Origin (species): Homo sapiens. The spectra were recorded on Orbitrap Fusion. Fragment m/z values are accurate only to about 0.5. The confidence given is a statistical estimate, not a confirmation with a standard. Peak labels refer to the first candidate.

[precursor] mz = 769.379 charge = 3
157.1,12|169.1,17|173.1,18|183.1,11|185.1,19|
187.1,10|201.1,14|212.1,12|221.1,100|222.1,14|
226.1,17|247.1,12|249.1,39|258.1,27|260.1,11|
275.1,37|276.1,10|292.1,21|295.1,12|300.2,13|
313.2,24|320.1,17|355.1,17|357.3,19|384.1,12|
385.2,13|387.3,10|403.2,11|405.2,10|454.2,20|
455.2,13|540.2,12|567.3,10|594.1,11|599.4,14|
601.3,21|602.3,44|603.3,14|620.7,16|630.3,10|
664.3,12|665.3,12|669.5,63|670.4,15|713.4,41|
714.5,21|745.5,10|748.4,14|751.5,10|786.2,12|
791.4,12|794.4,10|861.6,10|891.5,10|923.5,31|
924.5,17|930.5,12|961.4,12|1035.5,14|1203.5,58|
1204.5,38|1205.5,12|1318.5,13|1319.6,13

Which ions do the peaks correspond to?
226.1 y2, 313.2 y3, 157.1 y3 2+, 540.2 y5, 791.4 y7, 1203.5 y11, 602.3 y11 2+, 1318.5 y12, 249.1 b2, 320.1 b3, 295.1 y3-H2O, 221.1 a2, 292.1 a3, 1204.5 y11 isotope, 1319.6 y12 isotope

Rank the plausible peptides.
TFATYGYALDPSLDNHQVSAK(+8)
Confidence in the match: high, 99%

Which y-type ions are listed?
y2, y3, y5, y7, y11 and y12.

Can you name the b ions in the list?
b2 and b3.